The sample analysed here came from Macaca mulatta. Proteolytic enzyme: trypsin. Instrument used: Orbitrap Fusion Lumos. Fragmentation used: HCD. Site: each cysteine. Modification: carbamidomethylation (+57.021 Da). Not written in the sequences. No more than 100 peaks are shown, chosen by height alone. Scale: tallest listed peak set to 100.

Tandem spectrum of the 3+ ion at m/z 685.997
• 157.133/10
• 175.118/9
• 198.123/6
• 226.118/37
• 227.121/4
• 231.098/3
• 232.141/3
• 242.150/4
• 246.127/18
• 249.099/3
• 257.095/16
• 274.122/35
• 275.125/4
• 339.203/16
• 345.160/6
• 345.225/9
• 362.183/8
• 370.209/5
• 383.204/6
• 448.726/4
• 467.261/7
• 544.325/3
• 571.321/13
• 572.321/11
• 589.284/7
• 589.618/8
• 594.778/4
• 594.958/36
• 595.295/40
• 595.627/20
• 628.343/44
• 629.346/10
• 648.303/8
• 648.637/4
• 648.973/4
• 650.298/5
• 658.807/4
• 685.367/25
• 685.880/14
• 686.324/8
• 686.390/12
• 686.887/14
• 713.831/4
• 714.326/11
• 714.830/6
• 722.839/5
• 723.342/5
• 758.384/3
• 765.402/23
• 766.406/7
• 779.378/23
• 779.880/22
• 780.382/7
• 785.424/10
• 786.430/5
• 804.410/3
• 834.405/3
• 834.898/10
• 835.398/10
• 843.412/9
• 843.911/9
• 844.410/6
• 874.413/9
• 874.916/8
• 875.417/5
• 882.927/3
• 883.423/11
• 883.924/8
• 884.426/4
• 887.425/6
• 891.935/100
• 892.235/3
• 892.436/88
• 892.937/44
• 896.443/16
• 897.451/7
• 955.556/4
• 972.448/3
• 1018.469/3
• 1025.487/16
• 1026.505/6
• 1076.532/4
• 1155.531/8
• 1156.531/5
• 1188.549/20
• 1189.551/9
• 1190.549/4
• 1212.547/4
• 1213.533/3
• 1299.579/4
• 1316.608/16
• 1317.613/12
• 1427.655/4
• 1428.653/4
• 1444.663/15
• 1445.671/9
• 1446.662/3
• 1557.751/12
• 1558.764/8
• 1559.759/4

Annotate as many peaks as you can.
175.118 → y1
198.123 → internal PQ-CO
226.118 → internal PQ
227.121 → internal PQ M+1
242.150 → internal QL
246.127 → a2
274.122 → b2
275.125 → b2 M+1
339.203 → internal PQL
345.225 → y3
370.209 → internal QLQ
383.204 → y7^2
448.726 → y8^2
467.261 → internal PQLQ
571.321 → y5
594.778 → y10^2
594.958 → y15^3
595.295 → y15^3 M+1
595.627 → y15^3 M+2
628.343 → y6
629.346 → y6 M+1
648.303 → y16^3
648.637 → y16^3 M+1
648.973 → y16^3 M+2
650.298 → y11-NH3^2
658.807 → y11^2
713.831 → y12-H2O^2
714.326 → y12-NH3^2
714.830 → y12-NH3^2 M+1
722.839 → y12^2
723.342 → y12^2 M+1
758.384 → internal PQLQQY
765.402 → y7
766.406 → y7 M+1
779.378 → y13^2
779.880 → y13^2 M+1
780.382 → y13^2 M+2
834.405 → y14-H2O^2
834.898 → y14-NH3^2
835.398 → y14-NH3^2 M+1
843.412 → y14^2
843.911 → y14^2 M+1
844.410 → y14^2 M+2
882.927 → y15-H2O^2
883.423 → y15-NH3^2
883.924 → y15-NH3^2 M+1
884.426 → y15-NH3^2 M+2
891.935 → y15^2
892.436 → y15^2 M+1
892.937 → y15^2 M+2
896.443 → y8
897.451 → y8 M+1
1025.487 → y9
1188.549 → y10
1189.551 → y10 M+1
1190.549 → y10 M+2
1299.579 → y11-NH3
1316.608 → y11
1317.613 → y11 M+1
1444.663 → y12
1445.671 → y12 M+1
1446.662 → y12 M+2
1557.751 → y13
1558.764 → y13 M+1
1559.759 → y13 M+2

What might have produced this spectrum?
ICPQLQQYEMHGPEGLR
Assignment confidence: 0.99